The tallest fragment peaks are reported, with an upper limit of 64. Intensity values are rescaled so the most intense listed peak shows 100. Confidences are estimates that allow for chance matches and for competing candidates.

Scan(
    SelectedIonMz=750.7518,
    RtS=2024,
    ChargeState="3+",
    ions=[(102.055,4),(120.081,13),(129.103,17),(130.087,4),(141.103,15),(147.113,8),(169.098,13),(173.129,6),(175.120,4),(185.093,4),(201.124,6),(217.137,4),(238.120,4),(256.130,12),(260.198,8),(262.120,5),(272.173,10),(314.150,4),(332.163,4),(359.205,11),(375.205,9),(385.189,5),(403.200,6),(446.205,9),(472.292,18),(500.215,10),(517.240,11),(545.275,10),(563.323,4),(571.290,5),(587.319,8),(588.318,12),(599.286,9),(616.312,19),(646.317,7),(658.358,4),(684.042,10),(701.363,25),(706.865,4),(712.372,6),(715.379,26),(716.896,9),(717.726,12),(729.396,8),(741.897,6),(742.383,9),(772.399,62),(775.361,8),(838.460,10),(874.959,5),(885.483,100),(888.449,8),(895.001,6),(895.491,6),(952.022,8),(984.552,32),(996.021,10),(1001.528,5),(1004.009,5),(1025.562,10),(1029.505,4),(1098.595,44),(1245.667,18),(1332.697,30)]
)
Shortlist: {"VTFNLKDAGLREGAFELEIK": 0.90}
Molecular formula: C102H164N26O31 | Share of listed intensity explained: 19% | Bonds covered: 9 of 19 | Source protein: Peptidase, M23/M37 family (DVU_1851, Q72AY9) | Organism: Nitratidesulfovibrio vulgaris
Peak annotations: 102.055 = immonium E, 120.081 = immonium F, 129.103 = y(1)-H2O, 130.087 = y(1)-NH3, 147.113 = y(1), 173.129 = a(2), 201.124 = b(2), 260.198 = y(2), 587.319 = y(10)-H2O++, 684.042 = y(18)+++, 716.896 = y(13)++, 717.726 = y(19)+++, 838.460 = y(15)++, 874.959 = b(16)++, 895.001 = y(16)++, 952.022 = y(17)++, 996.021 = b(18)++, 1025.562 = y(18)++
Likely co-fragmented peptide: APSFNVLANDLSPR, 2+, precursor 750.90. Ions: 169.098 = b(2), 175.120 = y(1), 256.130 = b(3), 272.173 = y(2), 359.205 = y(3), 403.200 = b(4), 472.292 = y(4), 517.240 = b(5), 616.312 = b(6), 701.363 = y(6), 729.396 = b(7), 772.399 = y(7), 885.483 = y(8), 984.552 = y(9), 1029.505 = b(10), 1098.595 = y(10), 1245.667 = y(11), 1332.697 = y(12)

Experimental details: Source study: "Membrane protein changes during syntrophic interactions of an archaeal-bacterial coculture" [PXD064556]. Species in the dataset: Nitratidesulfovibrio vulgaris str. Hildenborough and Methanococcus maripaludis S2. Sample details: material: whole cells; medium: CCMA medium, anaerobic, 37 °C; time: stationary phase. The protease here was trypsin. Acquired on Orbitrap Exploris 480 with HCD.